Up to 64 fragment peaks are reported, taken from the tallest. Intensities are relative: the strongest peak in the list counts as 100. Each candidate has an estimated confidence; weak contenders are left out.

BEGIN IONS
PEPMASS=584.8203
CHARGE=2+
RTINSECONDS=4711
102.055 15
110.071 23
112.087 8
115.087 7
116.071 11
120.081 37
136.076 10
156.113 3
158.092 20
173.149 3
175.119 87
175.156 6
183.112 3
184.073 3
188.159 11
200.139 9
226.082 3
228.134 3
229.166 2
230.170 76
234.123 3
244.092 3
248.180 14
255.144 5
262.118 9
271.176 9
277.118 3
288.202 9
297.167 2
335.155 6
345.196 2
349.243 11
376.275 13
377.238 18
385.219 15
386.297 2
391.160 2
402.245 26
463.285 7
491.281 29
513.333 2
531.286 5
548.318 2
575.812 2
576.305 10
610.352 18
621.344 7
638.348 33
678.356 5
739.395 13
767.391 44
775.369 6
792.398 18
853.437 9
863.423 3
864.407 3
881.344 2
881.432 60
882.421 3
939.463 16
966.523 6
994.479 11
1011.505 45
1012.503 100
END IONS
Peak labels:
175.12 y1
288.20 y2
402.25 y3
531.29 y4
678.36 y5
792.40 y6
377.24 b1
491.28 b2
638.35 b3
767.39 b4
881.43 b5
158.09 y1-NH3
271.18 y2-NH3
385.22 y3-NH3
775.37 y6-NH3
863.42 b5-H2O
864.41 b5-NH3
349.24 a1
463.29 a2
610.35 a3
739.40 a4
853.44 a5
575.81 p-H2O 2+
576.31 p-NH3 2+
200.14 internal NI-CO
226.08 internal EN-H2O
228.13 internal NI
234.12 internal NF-CO
244.09 internal EN
262.12 internal NF
277.12 internal FE
391.16 internal NFE
102.06 imm E
112.09 imm R-NH3
120.08 imm F
230.17 intact tag
Peptide: (tmt)-FNFENIR
Match probability: 99%
Chemical formula: C51[13C]4H82N13[15N]O14; Error: +1.8 ppm; Backbone bonds with an ion: 6 of 6; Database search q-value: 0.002; From protein: Uncharacterized protein (PF3D7_0703000, Q8IC40); Position in protein: 1140-1146; Precursor neutral mass: 1167.626 Da; Order not fixed by the main ion series: none

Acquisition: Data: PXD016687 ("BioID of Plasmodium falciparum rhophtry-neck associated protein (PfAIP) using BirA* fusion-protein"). The origin of the sample is Plasmodium falciparum. Recorded for this sample: material: schizont-infected erythrocytes; genotype: PfAIP-2xFKBP-GFP with mCherry-FRB-BirA* ligase; extract: streptavidin enrichment of biotinylated proteins; method: TMT labelling, nanoLC-MS/MS Q Exactive Plus, positive DDA; mixed samples: rapalog-treated and untreated. The proteins had been digested by trypsin.